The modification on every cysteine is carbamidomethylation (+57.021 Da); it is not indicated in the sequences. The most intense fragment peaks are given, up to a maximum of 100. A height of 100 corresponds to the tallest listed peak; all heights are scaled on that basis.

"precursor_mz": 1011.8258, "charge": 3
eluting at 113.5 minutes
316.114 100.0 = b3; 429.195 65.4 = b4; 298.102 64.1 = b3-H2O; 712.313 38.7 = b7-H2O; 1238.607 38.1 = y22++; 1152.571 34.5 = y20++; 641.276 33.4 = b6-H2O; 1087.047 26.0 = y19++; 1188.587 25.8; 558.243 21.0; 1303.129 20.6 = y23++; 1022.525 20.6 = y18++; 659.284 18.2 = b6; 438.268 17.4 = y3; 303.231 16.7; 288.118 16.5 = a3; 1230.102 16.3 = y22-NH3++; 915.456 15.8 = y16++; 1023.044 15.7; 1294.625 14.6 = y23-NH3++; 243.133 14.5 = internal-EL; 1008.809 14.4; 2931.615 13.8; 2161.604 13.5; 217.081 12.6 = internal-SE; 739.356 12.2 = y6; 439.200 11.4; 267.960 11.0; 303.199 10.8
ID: (ac)-GSELETAMETLINVFHAHSGKEGDKYK
Conf.: 90%
Lower-ranked matches: none
Calculated mass: 3032.4550 Da
Species: Homo sapiens
Neutral mass: 3032.456 Da

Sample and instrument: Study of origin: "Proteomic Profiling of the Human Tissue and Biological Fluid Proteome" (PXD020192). The biological source of the sample is Homo sapiens. Protein digestion was performed with trypsin. How were the spectra acquired? On Q Exactive HF, using HCD.